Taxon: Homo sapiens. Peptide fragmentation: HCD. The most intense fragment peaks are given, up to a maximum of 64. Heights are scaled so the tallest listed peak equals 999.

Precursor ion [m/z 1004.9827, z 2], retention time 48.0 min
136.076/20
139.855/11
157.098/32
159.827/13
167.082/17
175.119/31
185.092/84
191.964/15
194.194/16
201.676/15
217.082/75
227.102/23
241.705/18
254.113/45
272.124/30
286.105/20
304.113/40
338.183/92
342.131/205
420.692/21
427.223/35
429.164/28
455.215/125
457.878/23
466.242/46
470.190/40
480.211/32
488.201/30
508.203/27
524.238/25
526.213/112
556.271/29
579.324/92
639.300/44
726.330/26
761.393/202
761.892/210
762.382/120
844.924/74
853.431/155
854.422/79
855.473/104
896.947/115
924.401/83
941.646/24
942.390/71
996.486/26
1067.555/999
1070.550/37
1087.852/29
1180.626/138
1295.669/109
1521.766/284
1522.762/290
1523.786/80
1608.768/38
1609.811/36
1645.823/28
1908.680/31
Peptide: SESPSPEDIPDYLLQYR
Match probability: 99%
Modified residues: none; Precursor mass error: +4.1 ppm; Bonds covered: 12 of 16; Protein's organism: Homo sapiens; Measured neutral mass: 2007.951 Da; Residues the ladder does not order: S1-E2, P6-E7, P10-D11, Y12-L13
Peaks accounted for: 1067.555 [y8] | 1522.762 [y12 13C] | 1521.766 [y12] | 761.892 [y12^2+ 13C] | 342.131 [internal PED] | 761.393 [y12^2+] | 853.431 [y14^2+] | 1180.626 [y9] | 455.215 [internal PEDI] | 896.947 [y15^2+] | 526.213 [internal PSPED] | 1295.669 [y10] | 855.473 [y6] | 579.324 [y4] | 338.183 [y2] | 185.092 [internal SP] | 924.401 [b9-H2O] | 217.082 [b2] | 844.924 [y14-NH3^2+] | 466.242 [y3] | 254.113 [internal SPS-H2O] | 639.300 [internal PSPEDI] | 304.113 [b3] | 470.190 [b5-H2O] | 1608.768 [y13] | 157.098 [internal SP-CO] | 175.119 [y1] | 272.124 [internal SPS] | 488.201 [b5] | 429.164 [internal SPED] | 227.102 [internal PE] | 136.076 [Y immonium] | 286.105 [b3-H2O] | 167.082 [internal SP-H2O]